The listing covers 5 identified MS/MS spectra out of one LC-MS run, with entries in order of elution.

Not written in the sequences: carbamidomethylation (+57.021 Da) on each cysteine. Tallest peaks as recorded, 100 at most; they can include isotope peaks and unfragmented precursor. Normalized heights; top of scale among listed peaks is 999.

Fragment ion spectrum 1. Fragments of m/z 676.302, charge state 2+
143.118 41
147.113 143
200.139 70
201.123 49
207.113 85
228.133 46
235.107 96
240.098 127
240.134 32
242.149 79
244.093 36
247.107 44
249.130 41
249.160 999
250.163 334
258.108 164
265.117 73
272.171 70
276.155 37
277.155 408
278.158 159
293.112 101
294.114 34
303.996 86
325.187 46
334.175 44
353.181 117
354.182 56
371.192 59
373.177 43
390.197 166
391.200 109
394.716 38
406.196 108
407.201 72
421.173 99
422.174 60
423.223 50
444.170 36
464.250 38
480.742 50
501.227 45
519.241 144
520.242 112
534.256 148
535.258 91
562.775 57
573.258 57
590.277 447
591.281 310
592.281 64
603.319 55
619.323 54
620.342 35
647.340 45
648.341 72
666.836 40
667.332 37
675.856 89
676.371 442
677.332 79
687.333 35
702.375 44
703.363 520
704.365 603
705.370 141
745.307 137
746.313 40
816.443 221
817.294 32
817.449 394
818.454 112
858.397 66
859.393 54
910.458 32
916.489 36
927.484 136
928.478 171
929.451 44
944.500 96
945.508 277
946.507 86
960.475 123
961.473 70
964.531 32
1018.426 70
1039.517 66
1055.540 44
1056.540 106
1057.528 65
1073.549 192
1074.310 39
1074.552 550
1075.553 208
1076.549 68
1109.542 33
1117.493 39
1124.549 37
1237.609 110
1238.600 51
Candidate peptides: {"SFVCLGDDGEPR": "strong, 90%"}
Share of listed intensity explained: 6% | Backbone bonds with an ion: 6 of 11 | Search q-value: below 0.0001
Annotated peaks: a2 (207.113), b2 (235.107), y2 (272.171), b3 (334.175), y5 (573.258), y7 (745.307), y7+i (746.313), y8 (858.397), y8+i (859.393), y9 (1018.426), y10 (1117.493)
Another precursor seems to contribute: LYEQILAENEK, 2+, precursor 675.35. Ions: y1 (147.113), y2 (276.155), b2 (277.155), y3 (390.197), b3 (406.196), y4 (519.241), b4 (534.256), y5 (590.277), b5 (647.340), y6 (703.363), y7 (816.443), y8 (944.500), y9 (1073.549), b9 (1074.552)

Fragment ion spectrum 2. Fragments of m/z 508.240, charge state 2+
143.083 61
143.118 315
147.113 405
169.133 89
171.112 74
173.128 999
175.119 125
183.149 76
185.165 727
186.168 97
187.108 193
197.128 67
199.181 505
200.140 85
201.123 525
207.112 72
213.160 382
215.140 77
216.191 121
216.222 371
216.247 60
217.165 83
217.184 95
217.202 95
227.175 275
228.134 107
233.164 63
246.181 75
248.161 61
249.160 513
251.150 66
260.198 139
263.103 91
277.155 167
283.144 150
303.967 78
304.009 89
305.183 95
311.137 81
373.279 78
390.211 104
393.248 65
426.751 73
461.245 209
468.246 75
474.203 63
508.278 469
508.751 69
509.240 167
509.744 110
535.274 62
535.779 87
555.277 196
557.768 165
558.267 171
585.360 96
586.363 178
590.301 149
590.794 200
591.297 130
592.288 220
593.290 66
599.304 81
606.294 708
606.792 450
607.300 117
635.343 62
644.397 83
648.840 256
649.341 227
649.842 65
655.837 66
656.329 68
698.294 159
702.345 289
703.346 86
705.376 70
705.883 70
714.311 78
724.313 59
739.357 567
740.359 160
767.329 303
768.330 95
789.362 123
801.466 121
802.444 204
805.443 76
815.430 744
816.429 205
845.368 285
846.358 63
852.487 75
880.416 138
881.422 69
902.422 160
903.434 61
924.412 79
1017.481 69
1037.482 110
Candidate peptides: {"GLFDEYGSK": "strong, 90%"}
Share of listed intensity explained: 7% | Backbone bonds with an ion: 3 of 8 | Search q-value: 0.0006
Annotated peaks: a2 (143.118), y1 (147.113), b2 (171.112), y6 (698.294), y7 (845.368)
Another precursor seems to contribute: TVLFSYGTK, 2+, precursor 508.28. Ions: b2 (201.123), y2 (248.161), y3 (305.183), y4 (468.246), y5 (555.277), y6 (702.345), y7 (815.430)

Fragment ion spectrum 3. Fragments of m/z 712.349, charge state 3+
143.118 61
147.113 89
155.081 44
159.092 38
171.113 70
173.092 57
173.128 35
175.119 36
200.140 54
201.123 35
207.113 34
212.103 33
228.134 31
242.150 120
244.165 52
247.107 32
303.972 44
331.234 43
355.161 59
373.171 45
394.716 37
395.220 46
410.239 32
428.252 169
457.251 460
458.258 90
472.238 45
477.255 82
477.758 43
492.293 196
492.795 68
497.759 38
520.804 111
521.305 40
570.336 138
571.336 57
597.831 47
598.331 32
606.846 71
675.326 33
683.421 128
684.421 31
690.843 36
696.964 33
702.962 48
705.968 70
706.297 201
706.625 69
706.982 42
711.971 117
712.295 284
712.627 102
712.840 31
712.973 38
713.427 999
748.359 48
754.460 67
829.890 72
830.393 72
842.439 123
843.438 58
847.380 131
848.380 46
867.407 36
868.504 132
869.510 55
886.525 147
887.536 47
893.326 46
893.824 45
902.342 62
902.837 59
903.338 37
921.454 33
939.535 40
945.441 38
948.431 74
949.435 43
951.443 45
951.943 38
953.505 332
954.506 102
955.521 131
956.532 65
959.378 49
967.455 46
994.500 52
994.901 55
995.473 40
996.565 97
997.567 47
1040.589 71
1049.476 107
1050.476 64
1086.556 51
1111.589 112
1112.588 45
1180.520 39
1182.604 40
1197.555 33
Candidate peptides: {"VREITENLMTTGDLDQDGK": "very strong, 99%"}
Share of listed intensity explained: 13% | Backbone bonds with an ion: 7 of 18 | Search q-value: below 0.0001
Annotated peaks: y1 (147.113), y6 (675.326), b7 (842.439), b7+i (843.438), y8 (847.380), y8+i (848.380), y16-NH3^2 (867.407), y9 (948.431), y9+i (949.435), b8 (955.521), b8+i (956.532), y10 (1049.476), y10+i (1050.476), b9 (1086.556), y11 (1180.520)
Another precursor seems to contribute: GIAADGANALLPANR, 2+, precursor 712.39. Ions: b2 (171.113), y1 (175.119), b3 (242.150), y4 (457.251), y5 (570.336), y6 (683.421), y7 (754.460), y8 (868.504), y9 (939.535), y10 (996.565), y11 (1111.589)

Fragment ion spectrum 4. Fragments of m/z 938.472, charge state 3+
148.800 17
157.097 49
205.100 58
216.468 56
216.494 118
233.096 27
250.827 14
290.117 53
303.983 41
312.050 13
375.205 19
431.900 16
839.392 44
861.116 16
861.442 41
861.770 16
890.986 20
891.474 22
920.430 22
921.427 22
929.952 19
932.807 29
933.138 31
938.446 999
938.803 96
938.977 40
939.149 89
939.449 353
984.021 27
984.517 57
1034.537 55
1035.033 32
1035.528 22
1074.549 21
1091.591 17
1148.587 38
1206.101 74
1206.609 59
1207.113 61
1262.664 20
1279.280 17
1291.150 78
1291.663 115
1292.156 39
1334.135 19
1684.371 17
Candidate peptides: {"TMGIDDLTGEPLVQREDDRPETVVK": "strong, 90%"}
Share of listed intensity explained: 24% | Backbone bonds with an ion: 8 of 24 | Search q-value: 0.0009
Annotated peaks: a2 (205.100), b2 (233.096), b3 (290.117), y15^2 (890.986), prec-NH3^3 (932.807), prec-NH3^3+i (933.138), y17^2 (984.021), y17^2+i (984.517), y18^2 (1034.537), y18^2+i (1035.033), y18^2+2i (1035.528), y20^2 (1148.587), y21^2 (1206.101), y21^2+i (1206.609), y21^2+2i (1207.113), y22^2 (1262.664), y23^2 (1291.150), b24^2 (1334.135)

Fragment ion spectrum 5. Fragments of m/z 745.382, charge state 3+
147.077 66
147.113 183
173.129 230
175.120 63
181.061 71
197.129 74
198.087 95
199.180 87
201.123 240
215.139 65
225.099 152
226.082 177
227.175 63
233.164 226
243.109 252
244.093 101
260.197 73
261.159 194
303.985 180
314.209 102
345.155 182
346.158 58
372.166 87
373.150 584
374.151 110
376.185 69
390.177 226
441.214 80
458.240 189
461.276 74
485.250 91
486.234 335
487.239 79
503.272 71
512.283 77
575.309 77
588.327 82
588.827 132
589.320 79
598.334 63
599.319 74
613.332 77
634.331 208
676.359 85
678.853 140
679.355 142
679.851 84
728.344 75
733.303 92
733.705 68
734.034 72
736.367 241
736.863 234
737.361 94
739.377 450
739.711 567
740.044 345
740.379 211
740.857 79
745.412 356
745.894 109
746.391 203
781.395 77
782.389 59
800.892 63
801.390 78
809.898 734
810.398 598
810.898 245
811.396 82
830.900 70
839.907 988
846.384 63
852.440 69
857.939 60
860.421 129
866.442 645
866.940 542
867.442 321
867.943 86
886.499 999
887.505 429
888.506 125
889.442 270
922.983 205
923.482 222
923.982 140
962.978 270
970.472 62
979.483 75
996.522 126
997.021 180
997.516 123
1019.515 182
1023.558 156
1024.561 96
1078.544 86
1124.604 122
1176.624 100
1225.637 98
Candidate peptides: {"QNFLLFDMTTHPLTNNSIK": "very strong, 99%"}
Share of listed intensity explained: 71% | Backbone bonds with an ion: 15 of 18 | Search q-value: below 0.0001
Annotated peaks: y1 (147.113), internal-SI-CO (173.129), internal-LT-H2O (197.129), internal-LL-CO (199.180), internal-SI (201.123), internal-LT (215.139), b2-H2O (225.099), b2-NH3 (226.082), internal-LL (227.175), internal-FL-CO (233.164), b2 (243.109), y2 (260.197), internal-FL (261.159), b3-H2O (372.166), b3-NH3 (373.150), b3-NH3+i (374.151), internal-LFD (376.185), b3 (390.177), y4 (461.276), b4-H2O (485.250), b4-NH3 (486.234), b4-NH3+i (487.239), y9-H2O^2 (503.272), y9^2 (512.283), y5 (575.309), b5-H2O (598.334), b5-NH3 (599.319), y11^2 (613.332), y6 (676.359), y12^2 (678.853), y12^2+i (679.355), y12^2+2i (679.851), y13^2 (736.367), y13^2+i (736.863), y13^2+2i (737.361), prec-H2O^3 (739.377), prec-H2O^3+i (739.711), prec-H2O^3+2i (740.044), prec-H2O^3+3i (740.379), y14-H2O^2 (800.892), y14-NH3^2 (801.390), y14^2 (809.898), y14^2+i (810.398), y14^2+2i (810.898), y14^2+3i (811.396), b7-H2O (860.421), y15^2 (866.442), y15^2+i (866.940), y15^2+2i (867.442), y15^2+3i (867.943), y8 (886.499), y8+i (887.505), y8+2i (888.506), y16^2 (922.983), y16^2+i (923.482), y16^2+2i (923.982), y17^2 (996.522), y17^2+i (997.021), y17^2+2i (997.516), y9 (1023.558), y9+i (1024.561), y10 (1124.604)

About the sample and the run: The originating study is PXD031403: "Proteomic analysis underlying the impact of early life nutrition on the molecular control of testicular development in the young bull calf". The material is from Bos taurus. The sample was digested using trypsin. Instrument: Q Exactive (fragmentation by HCD).